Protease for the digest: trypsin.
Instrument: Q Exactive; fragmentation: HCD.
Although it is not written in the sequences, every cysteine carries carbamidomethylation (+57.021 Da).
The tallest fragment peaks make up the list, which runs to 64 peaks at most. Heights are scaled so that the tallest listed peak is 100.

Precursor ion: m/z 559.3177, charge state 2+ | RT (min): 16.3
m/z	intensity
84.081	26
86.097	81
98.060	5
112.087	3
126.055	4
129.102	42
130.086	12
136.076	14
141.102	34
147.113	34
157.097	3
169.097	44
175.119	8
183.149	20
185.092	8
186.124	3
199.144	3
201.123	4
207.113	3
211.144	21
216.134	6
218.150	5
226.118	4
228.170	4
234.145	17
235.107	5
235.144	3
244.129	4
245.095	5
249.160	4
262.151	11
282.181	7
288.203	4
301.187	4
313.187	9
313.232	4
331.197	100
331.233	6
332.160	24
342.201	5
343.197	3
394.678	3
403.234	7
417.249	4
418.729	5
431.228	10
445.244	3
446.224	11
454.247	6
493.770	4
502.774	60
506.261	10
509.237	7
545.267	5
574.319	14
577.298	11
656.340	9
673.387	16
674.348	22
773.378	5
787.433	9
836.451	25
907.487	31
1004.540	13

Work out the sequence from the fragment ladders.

The neutral mass calculated from the precursor m/z 559.3177 and charge 2+ is 1116.621 Da.

Starting from water plus a proton (19.018), the y series reads from the C-terminus:
y1 147.113: +128.095 = K
y2 234.145: +87.032 = S
y3 331.197: +97.052 = P
y4 446.224: +115.027 = D
y5 574.319: +128.095 = K
y6 673.387: +99.068 = V
y7 836.451: +163.064 = Y
y8 907.487: +71.036 = A
y9 1004.540: +97.053 = P
From: last y ion; to: whole peptide (MH+); difference: 113.09 = L/I

b ladder (N-terminus first), start = proton (1.007):
b2 211.144: +210.137 = a gap that could be L/I + P
b3 282.181: +71.037 = A
b4 445.244: +163.063 = Y
b? 787.433: +342.189 = a gap that could be R + W
(MH+ - H2O) less the final b ion: 312.18 = a mass that would fit R + R

The peptide that matches is IPAYVKDPSK, with a calculated mass of 1116.618 Da. Telling L from I takes more than these masses.

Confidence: very strong
Peaks accounted for: 84.081: Imm-K-NH3, 86.097: Imm-L/I, 129.102: y1-H2O, 130.086: y1-NH3, 136.076: Imm-Y, 141.102: internal PA-CO, 147.113: y1, 157.097: internal PS-CO, 169.097: internal PA, 183.149: a2, 185.092: internal PS, 207.113: internal AY-CO, 211.144: b2, 216.134: y2-H2O, 228.170: internal VK, 234.145: y2, 235.107: internal AY, 244.129: internal KD, 282.181: b3, 313.187: y3-H2O, 331.197: y3, 332.160: internal PAY, 343.197: internal VKD, 417.249: a4, 418.729: y7²⁺, 431.228: internal PAYV, 445.244: b4, 446.224: y4, 454.247: y8²⁺, 493.770: y9-H2O²⁺, 502.774: y9²⁺, 506.261: internal YVKD, 574.319: y5, 673.387: y6, 674.348: internal PAYVKD, 787.433: b7, 836.451: y7, 907.487: y8, 1004.540: y9